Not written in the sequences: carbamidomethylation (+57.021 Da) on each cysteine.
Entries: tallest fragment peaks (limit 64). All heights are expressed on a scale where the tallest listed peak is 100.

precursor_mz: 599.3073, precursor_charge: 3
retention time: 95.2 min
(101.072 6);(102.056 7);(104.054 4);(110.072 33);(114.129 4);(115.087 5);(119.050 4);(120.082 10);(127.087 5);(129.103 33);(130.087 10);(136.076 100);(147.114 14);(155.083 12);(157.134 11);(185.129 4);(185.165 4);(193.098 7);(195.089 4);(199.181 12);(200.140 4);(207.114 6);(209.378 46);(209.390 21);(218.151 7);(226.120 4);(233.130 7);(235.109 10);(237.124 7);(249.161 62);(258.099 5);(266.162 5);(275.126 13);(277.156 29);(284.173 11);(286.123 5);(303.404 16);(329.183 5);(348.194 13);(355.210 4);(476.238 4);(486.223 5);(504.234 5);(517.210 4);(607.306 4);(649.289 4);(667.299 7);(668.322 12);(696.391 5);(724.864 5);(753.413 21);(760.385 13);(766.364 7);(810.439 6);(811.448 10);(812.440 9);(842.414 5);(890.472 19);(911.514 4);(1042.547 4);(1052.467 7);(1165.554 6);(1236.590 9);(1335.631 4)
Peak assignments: y_1 +K = 147.114; y_2 +H = 284.173; y_3 +A = 355.210; y_6 +PML = 696.391; y_7 +G = 753.413; y_8 +H = 890.472; y_12 = 1335.631; y_12 2+ = 668.322; y_13 2+ +I = 724.864; y_14 2+ +A = 760.385; b_2 +IY = 277.156; b_3 +A = 348.194; y_1-H2O = 129.103; y_1-NH3 = 130.087; y_2-H2O = 266.162; a_2 = 249.161; int(GP-CO) = 127.087; int(GP) = 155.083; int(AI-CO) = 157.134; int(AI) = 185.129; int(HG) = 195.089; int(YA-CO) = 207.114; int(YA) = 235.109; int(GPM) = 286.123; M immonium = 104.054; H immonium = 110.072; Y immonium = 136.076
Best match: IYAIGDCIHGPMLAHK, very strong, 99%
Modified residues: only the fixed ones
Formula: C80H126N22O21S2
Theoretical neutral mass: 1794.8909 Da
Share of listed intensity explained: 61%
Cleavages seen: 9 of 15
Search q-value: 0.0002
Protein: Dihydrolipoyl dehydrogenase (Dld, Q9VVL7)
Residues: 345-360
Taxon: Drosophila melanogaster
Precursor neutral mass: 1794.900 Da

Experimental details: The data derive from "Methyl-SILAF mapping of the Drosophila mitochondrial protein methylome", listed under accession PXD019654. Origin (species): Drosophila melanogaster. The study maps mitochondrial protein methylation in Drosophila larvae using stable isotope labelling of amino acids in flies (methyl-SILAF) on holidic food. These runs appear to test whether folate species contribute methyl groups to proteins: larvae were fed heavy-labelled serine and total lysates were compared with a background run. Proteins were subjected to digestion with trypsin. Fragmentation was carried out by HCD.